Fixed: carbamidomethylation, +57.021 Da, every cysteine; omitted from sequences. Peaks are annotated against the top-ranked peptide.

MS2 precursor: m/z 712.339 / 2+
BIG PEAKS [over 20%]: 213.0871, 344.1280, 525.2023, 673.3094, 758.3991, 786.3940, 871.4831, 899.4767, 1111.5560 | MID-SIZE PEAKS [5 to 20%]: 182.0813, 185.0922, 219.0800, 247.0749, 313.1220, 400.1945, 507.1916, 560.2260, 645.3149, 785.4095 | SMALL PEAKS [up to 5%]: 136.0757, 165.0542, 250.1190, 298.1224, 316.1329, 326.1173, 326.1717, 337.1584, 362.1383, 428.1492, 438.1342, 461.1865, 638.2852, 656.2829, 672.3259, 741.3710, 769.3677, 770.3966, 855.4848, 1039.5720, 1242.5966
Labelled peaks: y1 +Y = 182.08; y2 +M = 313.12; y3 +D = 428.15; y4 +P = 525.20; y5 +I = 638.29; b4 = 400.19; b5 +C = 560.23; b6 +L = 673.31; b6(2+) = 337.16; b7 +I = 786.39; b8 +I = 899.48; b10 +PD = 1111.56; b11 +M = 1242.60; y4-H2O = 507.19; b6-NH3 = 656.28; b7-NH3 = 769.37; a6 = 645.31; a7 = 758.40; a8 = 871.48; internal-PD-CO = 185.09; internal-PD = 213.09; internal-DM-CO = 219.08; internal-DM = 247.07; internal-IPD = 326.17; internal-PDM = 344.13; imm. Y = 136.08
Top hit: ARGDCLIIPDMY (prob. 0.99)
Mods: only the fixed ones
Calculated mass: 1422.6636 Da
Cleavages seen: 8 of 11
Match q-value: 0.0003
Protein match: Glutamate dehydrogenase (gdh-1, Q23621)
Location: 399-410

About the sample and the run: The biological material was derived from Caenorhabditis elegans. Sample conditions: strain: syp-4::ha(ie29); gfp::cosa-1(meIs8); genotype: HA-tagged SYP-4, GFP-tagged COSA-1; material: meiotic nuclei from germline; time: young adult (48 hours after L1); medium: peptone-enriched nematode growth medium with E. coli OP50; treatment: bait: anti-HA antibody (SYP-4::HA); extract: anti-HA immunoprecipitation, in-gel digestion. Protein digestion was performed with chymotrypsin.